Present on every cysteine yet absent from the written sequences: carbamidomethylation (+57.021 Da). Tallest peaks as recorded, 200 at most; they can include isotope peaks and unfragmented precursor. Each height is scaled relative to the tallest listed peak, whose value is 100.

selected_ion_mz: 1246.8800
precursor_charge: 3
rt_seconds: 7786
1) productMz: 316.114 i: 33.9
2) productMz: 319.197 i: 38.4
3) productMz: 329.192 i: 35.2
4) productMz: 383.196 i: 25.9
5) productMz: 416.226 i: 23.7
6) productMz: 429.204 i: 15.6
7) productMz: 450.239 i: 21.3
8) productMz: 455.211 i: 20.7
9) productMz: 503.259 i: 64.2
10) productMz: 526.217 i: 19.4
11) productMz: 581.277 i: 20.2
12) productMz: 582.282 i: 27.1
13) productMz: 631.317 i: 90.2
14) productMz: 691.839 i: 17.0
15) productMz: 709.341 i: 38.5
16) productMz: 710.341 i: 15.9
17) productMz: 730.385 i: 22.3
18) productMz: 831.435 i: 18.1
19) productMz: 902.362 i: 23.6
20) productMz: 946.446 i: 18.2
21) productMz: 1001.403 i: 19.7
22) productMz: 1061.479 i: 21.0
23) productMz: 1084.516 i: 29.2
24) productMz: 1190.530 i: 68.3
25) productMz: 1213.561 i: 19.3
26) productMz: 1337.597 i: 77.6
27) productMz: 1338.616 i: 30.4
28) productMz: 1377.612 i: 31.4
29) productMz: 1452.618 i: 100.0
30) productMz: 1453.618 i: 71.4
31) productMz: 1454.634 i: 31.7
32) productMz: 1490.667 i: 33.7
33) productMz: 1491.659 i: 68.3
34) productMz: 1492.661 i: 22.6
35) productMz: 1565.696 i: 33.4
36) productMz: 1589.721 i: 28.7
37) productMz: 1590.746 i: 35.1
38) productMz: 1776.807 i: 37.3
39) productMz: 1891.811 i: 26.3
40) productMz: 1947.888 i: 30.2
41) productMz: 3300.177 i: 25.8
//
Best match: LDQEGDDVQ[Deamidated]TAAEEVLADGDTLDFEDDTVQSSGPR
Chance of being right: 0.50
Close rivals: LDQ[Deamidated]EGDDVQTAAEEVLADGDTLDFEDDTVQSSGPR (0.40)
The peaks do not settle the modification site.
Protein match: Leucine-rich repeat flightless-interacting protein 1 (LRRFIP1, Q32MZ4)
Species: Homo sapiens
Measured neutral mass: 3737.618 Da
Peak identities, assuming the first: {"329.192": "y3", "416.226": "y4", "503.259": "y5", "526.217": "b5-NH3", "631.317": "y6", "730.385": "y7", "831.435": "y8", "946.446": "y9", "1001.403": "b9", "1061.479": "y10", "1190.530": "y11", "1337.597": "y12", "1452.618": "y13", "1453.618": "y13 iso1", "1454.634": "y13 iso2", "1565.696": "y14", "1589.721": "y30-H2O^2"}

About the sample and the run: Organism of origin: Homo sapiens. Conditions of this sample: material: cord blood-derived erythroid cells; method: label-free, Q Exactive. Peptides were produced with trypsin as the protease. MS/MS fragmentation: HCD.